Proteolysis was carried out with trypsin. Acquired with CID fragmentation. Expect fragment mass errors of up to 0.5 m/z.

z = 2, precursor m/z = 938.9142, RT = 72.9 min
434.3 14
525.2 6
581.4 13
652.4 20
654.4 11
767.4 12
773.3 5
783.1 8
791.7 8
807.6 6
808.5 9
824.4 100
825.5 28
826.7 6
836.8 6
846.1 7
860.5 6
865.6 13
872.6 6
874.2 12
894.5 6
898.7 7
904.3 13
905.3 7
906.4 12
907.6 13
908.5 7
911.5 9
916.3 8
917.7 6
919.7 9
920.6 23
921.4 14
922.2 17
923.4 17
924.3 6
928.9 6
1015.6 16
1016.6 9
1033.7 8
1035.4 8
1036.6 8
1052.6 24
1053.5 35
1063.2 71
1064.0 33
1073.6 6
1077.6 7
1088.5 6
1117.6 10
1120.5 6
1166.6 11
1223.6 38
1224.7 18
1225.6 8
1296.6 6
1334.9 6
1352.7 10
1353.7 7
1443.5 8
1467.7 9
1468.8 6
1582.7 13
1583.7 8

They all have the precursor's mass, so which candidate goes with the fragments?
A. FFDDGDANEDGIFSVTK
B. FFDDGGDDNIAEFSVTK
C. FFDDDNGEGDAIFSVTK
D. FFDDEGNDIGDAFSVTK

Which one? D, FFDDEGNDIGDAFSVTK.

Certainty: very high
Peaks accounted for: 434.3 = y4 | 525.2 = b4 | 581.4 = y5 | 652.4 = y6 | 654.4 = b5 | 767.4 = y7 | 824.4 = y8 | 865.6 = y16^2 | 923.4 = b8-17 | 924.3 = b8-17 13C | 1035.4 = b9-18 | 1052.6 = y10 | 1053.5 = b9 | 1166.6 = y11 | 1223.6 = y12 | 1224.7 = y12 13C | 1296.6 = b12 | 1352.7 = y13 | 1353.7 = y13 13C | 1443.5 = b13 | 1467.7 = y14 | 1468.8 = y14 13C | 1582.7 = y15 | 1583.7 = y15 13C